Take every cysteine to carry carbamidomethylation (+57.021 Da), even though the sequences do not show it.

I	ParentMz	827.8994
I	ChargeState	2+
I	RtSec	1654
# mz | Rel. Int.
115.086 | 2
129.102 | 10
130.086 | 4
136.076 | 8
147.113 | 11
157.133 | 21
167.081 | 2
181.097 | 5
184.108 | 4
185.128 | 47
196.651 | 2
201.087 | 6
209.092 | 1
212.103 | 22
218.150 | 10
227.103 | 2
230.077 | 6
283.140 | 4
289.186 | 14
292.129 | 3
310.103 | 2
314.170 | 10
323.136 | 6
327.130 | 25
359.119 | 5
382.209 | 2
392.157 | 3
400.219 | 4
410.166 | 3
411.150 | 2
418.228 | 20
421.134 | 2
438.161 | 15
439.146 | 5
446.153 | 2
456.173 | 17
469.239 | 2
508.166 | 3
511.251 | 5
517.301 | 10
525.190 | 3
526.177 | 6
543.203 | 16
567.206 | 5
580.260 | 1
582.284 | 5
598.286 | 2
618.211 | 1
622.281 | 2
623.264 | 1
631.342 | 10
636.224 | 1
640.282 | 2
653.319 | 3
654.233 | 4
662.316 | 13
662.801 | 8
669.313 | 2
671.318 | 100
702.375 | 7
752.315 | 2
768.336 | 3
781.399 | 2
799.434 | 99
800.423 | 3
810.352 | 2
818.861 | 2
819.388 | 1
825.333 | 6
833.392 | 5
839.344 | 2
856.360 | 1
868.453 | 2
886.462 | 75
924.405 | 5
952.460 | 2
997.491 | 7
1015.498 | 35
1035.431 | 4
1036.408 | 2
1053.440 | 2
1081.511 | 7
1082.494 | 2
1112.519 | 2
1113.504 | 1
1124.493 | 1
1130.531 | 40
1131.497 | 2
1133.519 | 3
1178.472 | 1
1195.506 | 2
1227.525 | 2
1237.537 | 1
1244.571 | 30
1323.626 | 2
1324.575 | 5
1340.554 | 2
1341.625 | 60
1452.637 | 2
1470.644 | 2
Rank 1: LAEPNDESPANVEAAK
Est. probability: 0.99
Mods: none
Precursor mass error: -0.2 ppm
Explained intensity: 83%
Backbone bonds with an ion: 14 of 15
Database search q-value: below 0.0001
Source protein: Ubiquitin-conjugating enzyme E2 2 (SMACR_03099, A0A8S8ZGY9)
Location: 128-143
Peptide ends: one end was not made by the enzyme
Residues the ladder does not order: L1-A2
Explained peaks: 129.102: y_1-H2O, 130.086: y_1-NH3, 147.113: y_1, 157.133: a_2, 184.108: int(PN-CO), 185.128: b_2, 201.087: int(AE), 209.092: int(EP-H2O), 212.103: int(PN), 218.150: y_2, 227.103: int(EP), 230.077: int(ND), 283.140: int(PAN), 289.186: y_3, 314.170: b_3, 327.130: int(PND), 359.119: int(NDE), 382.209: int(PANV), 400.219: y_8^2, 418.228: y_4, 446.153: int(NDES), 456.173: int(EPND), 511.251: int(PANVE), 517.301: y_5, 543.203: int(PNDES), 582.284: int(PANVEA), 622.281: b_6-H2O, 623.264: b_6-NH3, 631.342: y_6, 662.316: y_13-H2O^2, 662.801: y_13-NH3^2, 671.318: y_13^2, 702.375: y_7, 752.315: b_7-NH3, 799.434: y_8, 819.388: precursor-NH3^2, 839.344: b_8-NH3, 856.360: b_8, 868.453: y_9-H2O, 886.462: y_9, 997.491: y_10-H2O, 1015.498: y_10, 1112.519: y_11-H2O, 1113.504: y_11-NH3, 1130.531: y_11, 1244.571: y_12, 1323.626: y_13-H2O, 1341.625: y_13

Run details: organism=Sordaria macrospora. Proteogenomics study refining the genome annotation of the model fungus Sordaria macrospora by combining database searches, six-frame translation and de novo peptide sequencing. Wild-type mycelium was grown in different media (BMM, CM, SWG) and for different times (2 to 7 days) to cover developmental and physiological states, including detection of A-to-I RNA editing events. Sample details: strain: R19027 (wild type); genotype: wild type; genome: PRJNA391581; material: mycelium; time: 7 days; medium: BMM liquid medium; method: trypsin digestion, pH 8. The protein sample was treated with trypsin for digestion.